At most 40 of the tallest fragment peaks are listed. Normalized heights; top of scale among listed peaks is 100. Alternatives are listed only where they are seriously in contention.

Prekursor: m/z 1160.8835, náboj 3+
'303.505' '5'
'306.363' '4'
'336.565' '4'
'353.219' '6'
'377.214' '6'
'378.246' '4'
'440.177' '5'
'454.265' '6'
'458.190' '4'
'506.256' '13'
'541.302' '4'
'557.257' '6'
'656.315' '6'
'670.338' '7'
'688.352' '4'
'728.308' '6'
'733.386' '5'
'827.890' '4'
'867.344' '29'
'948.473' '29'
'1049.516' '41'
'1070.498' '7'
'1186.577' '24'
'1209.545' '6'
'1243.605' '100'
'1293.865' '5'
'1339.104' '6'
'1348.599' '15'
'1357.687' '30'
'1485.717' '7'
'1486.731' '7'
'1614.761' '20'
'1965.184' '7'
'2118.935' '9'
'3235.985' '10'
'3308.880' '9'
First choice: IVGTTSEVC(cam)STVEDSSTLEEIGHTSQNIETTR [0.90]
PTMs: carbamidomethylation on C9
Calculated monoisotopic mass: 3479.6210 Da
Precursor mass error: +2.2 ppm
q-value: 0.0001
Neutral mass: 3479.629 Da
Fragment matches:
y11	1243.605
y9	1049.516
y8	948.473
y10	1186.577
y14	1614.761
y4	506.256
y13 M+1	1486.731
b7-H2O	670.338
y13	1485.717
y24-NH3²⁺	1339.104
y3	377.214
b5-H2O	454.265
b4-H2O	353.219
y6	733.386
b6-H2O	541.302
b7	688.352

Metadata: The biological material was derived from Schistosoma mansoni. Experimental condition: material: esophageal fragment; time: adult, 45 days after mouse infection. Proteins were proteolysed with trypsin.